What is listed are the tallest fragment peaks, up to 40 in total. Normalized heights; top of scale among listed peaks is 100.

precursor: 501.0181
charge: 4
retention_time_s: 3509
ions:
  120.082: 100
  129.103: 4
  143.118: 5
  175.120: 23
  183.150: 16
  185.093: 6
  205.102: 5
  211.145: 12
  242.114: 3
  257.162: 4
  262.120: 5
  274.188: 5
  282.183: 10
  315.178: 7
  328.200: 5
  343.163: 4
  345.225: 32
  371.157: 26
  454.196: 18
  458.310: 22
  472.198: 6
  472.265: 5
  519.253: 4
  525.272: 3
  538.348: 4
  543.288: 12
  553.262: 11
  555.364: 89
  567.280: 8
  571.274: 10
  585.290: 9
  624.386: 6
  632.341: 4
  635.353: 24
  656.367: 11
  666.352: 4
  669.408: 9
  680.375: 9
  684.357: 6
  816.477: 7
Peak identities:
y_1 +R: 175.120
y_4 +ENT: 519.253
y_5 +L: 632.341
b_5: 543.288
b_6 +L: 656.367
b_5-H2O: 525.272
Putative peptide: SRIDALPESGVLMLENTR
Probability: 90%
PTMs: none; Matched intensity: 10%; Backbone bonds with an ion: 5 of 17; Neutral mass: 2000.043 Da; Stretches of unproven order: S1-A5, P7-M13, E15-T17
Likely interfering peptide: IPSGETVFNPLAVR, charge 3, m/z 500.61; its peaks: b_2 211.145, y_2 274.188, y_3 345.225, y_4 458.310, y_5 555.364, b_6 585.290, y_6 669.408, b_7 684.357, y_7 816.477

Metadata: The sample: material: cell pellet. The digest was prepared with trypsin. Acquired on Q Exactive.